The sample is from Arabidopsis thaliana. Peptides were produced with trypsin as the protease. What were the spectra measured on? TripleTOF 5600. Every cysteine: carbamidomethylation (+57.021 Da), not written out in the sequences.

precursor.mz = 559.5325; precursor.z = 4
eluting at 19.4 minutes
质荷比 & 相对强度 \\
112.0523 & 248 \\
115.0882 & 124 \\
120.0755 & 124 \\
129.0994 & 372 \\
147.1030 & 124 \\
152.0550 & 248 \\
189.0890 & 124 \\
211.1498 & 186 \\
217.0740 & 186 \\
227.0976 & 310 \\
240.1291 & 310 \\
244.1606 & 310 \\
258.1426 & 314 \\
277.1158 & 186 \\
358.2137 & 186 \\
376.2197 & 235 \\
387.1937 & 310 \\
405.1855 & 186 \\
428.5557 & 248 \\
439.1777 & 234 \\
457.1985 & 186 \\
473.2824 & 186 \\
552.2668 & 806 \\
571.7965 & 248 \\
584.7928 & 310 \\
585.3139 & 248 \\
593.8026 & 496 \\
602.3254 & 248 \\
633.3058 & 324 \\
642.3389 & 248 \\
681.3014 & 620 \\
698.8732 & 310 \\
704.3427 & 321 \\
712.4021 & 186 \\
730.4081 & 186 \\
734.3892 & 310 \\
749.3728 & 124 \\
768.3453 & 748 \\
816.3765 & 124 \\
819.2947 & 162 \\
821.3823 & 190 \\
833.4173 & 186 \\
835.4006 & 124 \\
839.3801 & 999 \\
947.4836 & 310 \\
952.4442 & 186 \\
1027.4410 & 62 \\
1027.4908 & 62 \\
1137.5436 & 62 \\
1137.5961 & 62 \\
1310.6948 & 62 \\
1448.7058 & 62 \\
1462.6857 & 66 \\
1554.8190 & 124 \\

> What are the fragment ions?
552.27 = y4; 681.30 = y5; 768.35 = y6; 839.38 = y7; 952.44 = y8; 129.10 = b2²⁺; 602.33 = b5; 730.41 = b6; 593.80 = b10²⁺; 642.34 = b11²⁺; 428.56 = b11³⁺; 698.87 = b12²⁺; 734.39 = b13²⁺; 1554.82 = b14; 258.14 = y2-H2O; 387.19 = y3-H2O; 821.38 = y7-H2O; 712.40 = b6-H2O; 584.79 = b10-H2O²⁺; 833.42 = b15-H2O²⁺; 277.12 = int. EF; 457.20 = int. PEET

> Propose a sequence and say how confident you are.
* KKDETKPEETPIASEFEQ[+0.9840]K 0.95